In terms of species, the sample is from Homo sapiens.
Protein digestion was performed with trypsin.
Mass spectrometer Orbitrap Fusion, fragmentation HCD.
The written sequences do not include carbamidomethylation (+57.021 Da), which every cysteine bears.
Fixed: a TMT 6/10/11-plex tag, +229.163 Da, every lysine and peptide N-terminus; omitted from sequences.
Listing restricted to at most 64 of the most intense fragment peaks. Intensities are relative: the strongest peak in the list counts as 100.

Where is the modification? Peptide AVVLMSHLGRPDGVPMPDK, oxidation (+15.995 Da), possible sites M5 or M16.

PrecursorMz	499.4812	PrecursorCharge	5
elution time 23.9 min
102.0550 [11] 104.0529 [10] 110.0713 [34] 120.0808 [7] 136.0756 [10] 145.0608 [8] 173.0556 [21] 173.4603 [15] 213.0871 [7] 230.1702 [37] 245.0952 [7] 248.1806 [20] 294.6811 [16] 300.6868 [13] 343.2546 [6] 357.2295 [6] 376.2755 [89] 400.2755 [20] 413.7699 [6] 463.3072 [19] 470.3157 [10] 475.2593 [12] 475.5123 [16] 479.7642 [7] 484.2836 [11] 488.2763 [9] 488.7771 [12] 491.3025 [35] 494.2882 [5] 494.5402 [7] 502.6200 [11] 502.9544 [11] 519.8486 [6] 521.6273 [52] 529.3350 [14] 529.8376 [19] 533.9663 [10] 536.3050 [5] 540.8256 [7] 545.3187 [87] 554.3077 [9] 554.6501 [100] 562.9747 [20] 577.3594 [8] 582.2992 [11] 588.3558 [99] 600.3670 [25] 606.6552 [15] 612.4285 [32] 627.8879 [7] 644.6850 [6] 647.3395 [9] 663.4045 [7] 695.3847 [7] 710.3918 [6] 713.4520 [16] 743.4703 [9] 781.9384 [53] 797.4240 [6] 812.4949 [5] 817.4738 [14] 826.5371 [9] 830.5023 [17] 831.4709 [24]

The observation of b13+++ at 521.6273, b14+++ at 554.6501 and b13++ at 781.9384 is consistent with M16 and inconsistent with M5. M16 carries the modification: AVVLMSHLGRPDGVPM[Oxidation]PDK.

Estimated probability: 99%
Matched peaks: immonium M at 104.0529, immonium H at 110.0713, int. DG-CO at 145.0608, int. DG at 173.0556, int. PD at 213.0871, intact tag at 230.1702, int. PM[Oxidation] at 245.0952, y3++ at 294.6811, y1 at 376.2755, b2 at 400.2755, b7++ at 484.2836, y2 at 491.3025, b12+++ at 502.6200, b12+++ isotope at 502.9544, b13+++ at 521.6273, b8++ at 540.8256, b14+++ at 554.6501, y3 at 588.3558, b4 at 612.4285, b5 at 743.4703, b13++ at 781.9384, b6-H2O at 812.4949, b6 at 830.5023, b14++ at 831.4709